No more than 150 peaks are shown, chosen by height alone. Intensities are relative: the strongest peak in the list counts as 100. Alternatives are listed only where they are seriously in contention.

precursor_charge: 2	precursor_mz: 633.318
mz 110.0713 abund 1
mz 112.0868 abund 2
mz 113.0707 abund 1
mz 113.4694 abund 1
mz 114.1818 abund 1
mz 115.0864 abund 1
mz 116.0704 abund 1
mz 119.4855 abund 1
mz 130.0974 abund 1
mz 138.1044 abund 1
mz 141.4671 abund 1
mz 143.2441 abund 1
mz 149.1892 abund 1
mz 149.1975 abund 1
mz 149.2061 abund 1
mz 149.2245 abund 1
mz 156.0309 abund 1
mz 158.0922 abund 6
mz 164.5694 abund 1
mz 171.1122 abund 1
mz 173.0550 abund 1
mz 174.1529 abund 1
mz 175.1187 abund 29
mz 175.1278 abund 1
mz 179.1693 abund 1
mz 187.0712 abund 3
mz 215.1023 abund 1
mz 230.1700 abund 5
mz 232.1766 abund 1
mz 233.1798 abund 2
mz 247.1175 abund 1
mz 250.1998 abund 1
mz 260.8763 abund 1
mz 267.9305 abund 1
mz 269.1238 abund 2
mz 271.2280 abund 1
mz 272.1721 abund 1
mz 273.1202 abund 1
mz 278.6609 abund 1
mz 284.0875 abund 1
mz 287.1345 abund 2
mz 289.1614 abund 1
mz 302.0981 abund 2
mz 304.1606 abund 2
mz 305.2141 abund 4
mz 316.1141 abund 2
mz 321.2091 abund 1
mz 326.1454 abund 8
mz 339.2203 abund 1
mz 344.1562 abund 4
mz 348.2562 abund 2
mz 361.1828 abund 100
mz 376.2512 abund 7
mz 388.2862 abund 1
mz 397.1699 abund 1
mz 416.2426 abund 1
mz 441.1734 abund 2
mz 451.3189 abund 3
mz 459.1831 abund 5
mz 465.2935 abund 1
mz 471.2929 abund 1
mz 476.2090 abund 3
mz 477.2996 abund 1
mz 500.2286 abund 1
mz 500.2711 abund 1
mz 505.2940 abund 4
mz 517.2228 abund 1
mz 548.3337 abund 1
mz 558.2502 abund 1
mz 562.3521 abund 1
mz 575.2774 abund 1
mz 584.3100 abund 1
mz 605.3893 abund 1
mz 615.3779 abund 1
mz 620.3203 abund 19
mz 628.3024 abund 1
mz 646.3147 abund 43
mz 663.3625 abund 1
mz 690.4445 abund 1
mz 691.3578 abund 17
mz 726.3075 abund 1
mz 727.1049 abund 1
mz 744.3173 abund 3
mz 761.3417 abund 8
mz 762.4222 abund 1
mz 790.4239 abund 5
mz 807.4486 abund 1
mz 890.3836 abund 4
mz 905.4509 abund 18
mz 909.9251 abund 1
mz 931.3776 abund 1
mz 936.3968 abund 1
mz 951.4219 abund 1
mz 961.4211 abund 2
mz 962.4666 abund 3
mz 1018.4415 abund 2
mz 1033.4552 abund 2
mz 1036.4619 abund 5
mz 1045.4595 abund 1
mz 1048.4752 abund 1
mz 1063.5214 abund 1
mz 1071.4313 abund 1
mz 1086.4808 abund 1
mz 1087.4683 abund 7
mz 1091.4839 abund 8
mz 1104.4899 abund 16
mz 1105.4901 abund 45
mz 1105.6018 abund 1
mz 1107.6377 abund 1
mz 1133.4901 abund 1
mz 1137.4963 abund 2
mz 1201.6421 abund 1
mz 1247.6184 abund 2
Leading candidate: (+304.21)-AEDAVDGER 0.99
Modifications: a TMTpro tag on the N-terminus; Molecular formula: C45[13C]7H85N13[15N]2O21; Monoisotopic mass: 1264.6220 Da; Intensity explained: 65%; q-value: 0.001; Protein match: Complement C3 (C3, P01027); Neutral mass: 1264.621 Da; Order not shown by the fragments: none
Identified fragments:
112.0868 → Imm-R-NH3
158.0922 → y1-NH3
171.1122 → AV internal
173.0550 → DG internal
175.1187 → y1
187.0712 → DA internal
215.1023 → VD internal
284.0875 → DGE-H2O internal
287.1345 → y2-NH3
302.0981 → DGE internal
304.1606 → y2
305.2141 → tag ion
316.1141 → EDA internal
344.1562 → y3-NH3
348.2562 → a1
361.1828 → y3
376.2512 → b1
459.1831 → y4-NH3
476.2090 → y4
477.2996 → a2
505.2940 → b2
558.2502 → y5-NH3
575.2774 → y5
620.3203 → b3
628.3024 → y6-H2O
646.3147 → y6
663.3625 → a4
691.3578 → b4
744.3173 → y7-NH3
761.3417 → y7
790.4239 → b5
890.3836 → y8
905.4509 → b6
962.4666 → b7

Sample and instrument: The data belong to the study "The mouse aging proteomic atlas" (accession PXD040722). The specimen is from Mus musculus. Sample details: strain: C57BL/6J; genotype: wild type; mixed in run: ages 6, 15, 24 and 30 months. The sample was digested using trypsin. Acquisition was done on Orbitrap Fusion Lumos.